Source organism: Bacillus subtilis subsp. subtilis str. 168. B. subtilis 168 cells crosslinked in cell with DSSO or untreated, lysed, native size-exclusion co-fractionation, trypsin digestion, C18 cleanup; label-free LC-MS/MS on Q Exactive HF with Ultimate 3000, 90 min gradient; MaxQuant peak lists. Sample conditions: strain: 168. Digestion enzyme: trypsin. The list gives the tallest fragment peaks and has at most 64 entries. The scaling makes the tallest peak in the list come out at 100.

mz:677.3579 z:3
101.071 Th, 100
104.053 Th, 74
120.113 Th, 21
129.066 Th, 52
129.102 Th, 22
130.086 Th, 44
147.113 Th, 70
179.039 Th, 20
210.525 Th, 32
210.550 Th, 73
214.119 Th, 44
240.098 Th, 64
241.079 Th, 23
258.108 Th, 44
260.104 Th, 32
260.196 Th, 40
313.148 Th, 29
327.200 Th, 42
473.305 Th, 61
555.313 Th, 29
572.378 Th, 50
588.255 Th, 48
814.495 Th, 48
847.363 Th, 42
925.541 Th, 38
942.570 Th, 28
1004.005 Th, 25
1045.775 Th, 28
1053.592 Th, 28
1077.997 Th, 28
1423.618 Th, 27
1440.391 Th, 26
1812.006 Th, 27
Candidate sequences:
- TGTAEQMQIQQEIVNVLK [0.90]
Modified residues: none
Formula: C86H148N24O30S
Mass error: +0.2 ppm
Explained intensity: 70%
Species: Bacillus subtilis
Measured neutral mass: 2029.052 Da
Order not shown by the fragments: T1-Q6, M7-Q8, I9-Q10, E12-I13, N15-V16
Peak labels: [(101.07, "Imm-Q"), (104.05, "Imm-M"), (129.10, "y1-H2O"), (130.09, "y1-NH3"), (147.11, "y1"), (214.12, "internal VN"), (240.10, "internal EQ-H2O"), (258.11, "internal EQ"), (260.10, "internal QM"), (260.20, "y2"), (313.15, "b4-H2O"), (327.20, "internal IVN"), (473.31, "y4"), (572.38, "y5"), (588.26, "b6"), (814.50, "y7"), (847.36, "b8"), (925.54, "y8-NH3"), (942.57, "y8"), (1053.59, "y9-NH3")]